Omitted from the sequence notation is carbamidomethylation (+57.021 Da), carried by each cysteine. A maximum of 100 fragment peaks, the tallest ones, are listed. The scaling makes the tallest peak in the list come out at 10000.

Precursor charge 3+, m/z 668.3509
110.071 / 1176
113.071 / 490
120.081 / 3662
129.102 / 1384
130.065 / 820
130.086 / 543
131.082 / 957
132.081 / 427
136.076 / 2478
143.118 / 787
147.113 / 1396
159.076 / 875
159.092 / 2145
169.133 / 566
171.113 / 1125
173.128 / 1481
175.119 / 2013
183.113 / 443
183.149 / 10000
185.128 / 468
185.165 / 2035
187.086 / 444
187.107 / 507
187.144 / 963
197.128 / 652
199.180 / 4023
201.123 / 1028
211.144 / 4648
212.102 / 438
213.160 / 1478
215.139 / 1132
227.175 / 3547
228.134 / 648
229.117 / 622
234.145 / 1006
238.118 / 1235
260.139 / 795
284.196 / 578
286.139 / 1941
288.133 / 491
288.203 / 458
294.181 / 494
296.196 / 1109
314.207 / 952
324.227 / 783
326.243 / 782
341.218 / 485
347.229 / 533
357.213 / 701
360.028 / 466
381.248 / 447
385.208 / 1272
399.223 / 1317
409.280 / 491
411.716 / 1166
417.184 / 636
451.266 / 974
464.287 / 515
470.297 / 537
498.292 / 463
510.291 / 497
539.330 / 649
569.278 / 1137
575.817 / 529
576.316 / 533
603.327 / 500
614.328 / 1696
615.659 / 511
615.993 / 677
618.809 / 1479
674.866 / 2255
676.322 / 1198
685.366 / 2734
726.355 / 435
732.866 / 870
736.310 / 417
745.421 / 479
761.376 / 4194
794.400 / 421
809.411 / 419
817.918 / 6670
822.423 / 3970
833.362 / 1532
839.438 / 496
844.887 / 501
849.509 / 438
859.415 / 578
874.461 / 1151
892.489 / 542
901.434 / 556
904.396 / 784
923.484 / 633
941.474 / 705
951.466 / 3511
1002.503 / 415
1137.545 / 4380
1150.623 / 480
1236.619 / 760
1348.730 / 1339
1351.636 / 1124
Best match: GTPILGLDVWEHAYYLR
Confidence: 0.99
Mods: none; Calculated mass: 2002.0312 Da; Error: -0.2 ppm; Residues the ladder does not order: G1-T2
Fragment assignments:
immonium H 110.07
a2 131.08
immonium Y 136.08
b2 159.08
immonium W 159.09
y1 175.12
a3 228.13
b3-H2O 238.12
ILG internal 284.20
GLD internal 286.14
y2 288.20
PIL internal 324.23
PILG internal 381.25
GLDV internal 385.21
LGLD internal 399.22
y6++ 411.72
y3 451.27
b5-H2O 464.29
y8++ 569.28
y4 614.33
y15+++ 615.66
y15+++ isotope 615.99
y9++ 618.81
y10++ 676.32
y5 685.37
y11++ 732.87
y12++ 761.38
y13-NH3++ 809.41
y13++ 817.92
y6 822.42
y14++ 874.46
y7 951.47
y8 1137.55
y9 1236.62
y10 1351.64

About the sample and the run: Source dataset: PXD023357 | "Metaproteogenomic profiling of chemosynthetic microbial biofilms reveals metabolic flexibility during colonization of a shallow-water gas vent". Sample details: organism: microbial mat metagenome (Epsilon- and Gammaproteobacteria); material: filamentous microbial biofilm; setting: shallow-water marine gas vent, about 3 m depth; extract: total protein, Laemmli buffer and urea, in-gel trypsin digest; method: label-free nanoLC-MS/MS, C18, Q Exactive HF, data-dependent acquisition. Digestion enzyme: trypsin.